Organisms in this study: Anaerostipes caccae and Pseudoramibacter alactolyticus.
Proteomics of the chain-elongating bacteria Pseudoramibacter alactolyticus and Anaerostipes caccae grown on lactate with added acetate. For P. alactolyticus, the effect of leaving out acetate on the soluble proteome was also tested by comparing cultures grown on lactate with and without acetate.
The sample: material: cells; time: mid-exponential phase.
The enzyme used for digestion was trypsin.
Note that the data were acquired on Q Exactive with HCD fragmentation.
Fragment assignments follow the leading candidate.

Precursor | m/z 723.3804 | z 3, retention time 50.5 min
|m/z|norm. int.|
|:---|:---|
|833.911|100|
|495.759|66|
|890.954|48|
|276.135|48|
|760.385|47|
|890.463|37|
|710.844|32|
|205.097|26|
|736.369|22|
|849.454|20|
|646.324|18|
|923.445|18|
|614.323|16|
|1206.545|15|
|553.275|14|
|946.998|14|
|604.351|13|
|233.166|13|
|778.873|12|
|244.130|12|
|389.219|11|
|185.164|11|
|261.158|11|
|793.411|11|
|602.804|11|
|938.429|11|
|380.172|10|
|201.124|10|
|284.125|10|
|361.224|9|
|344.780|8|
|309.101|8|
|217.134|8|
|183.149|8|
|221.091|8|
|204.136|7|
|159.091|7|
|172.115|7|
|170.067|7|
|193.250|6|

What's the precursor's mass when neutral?
2167.119 Da, where the mass equals 3 times (m/z − 1.00728).

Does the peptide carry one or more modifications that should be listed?
Yes. Present: deamidation on N11.

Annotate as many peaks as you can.
b2 = 205.097, int. GY = 221.091, int. LF-28 = 233.166, int. LF = 261.158, b3 = 276.135, a4 = 361.224, b4 = 389.219, y9^2+ = 495.759, y10^2+ = 553.275, y11^2+ = 602.804, y6 = 614.323, y12^2+ = 646.324, y13^2+ = 710.844, y14^2+ = 760.385, y15^2+ = 833.911, y16^2+ = 890.463, b16^2+ = 890.954, y17^2+ = 946.998

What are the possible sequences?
{"FGALLFVESVN(deam)GYRPEAAAR": 0.99}

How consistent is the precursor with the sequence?
The error is +6.1 ppm relative to the theoretical m/z of 723.3760.

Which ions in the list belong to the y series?
y6, y9, y10, y11, y12, y13, y14, y15, y16 and y17.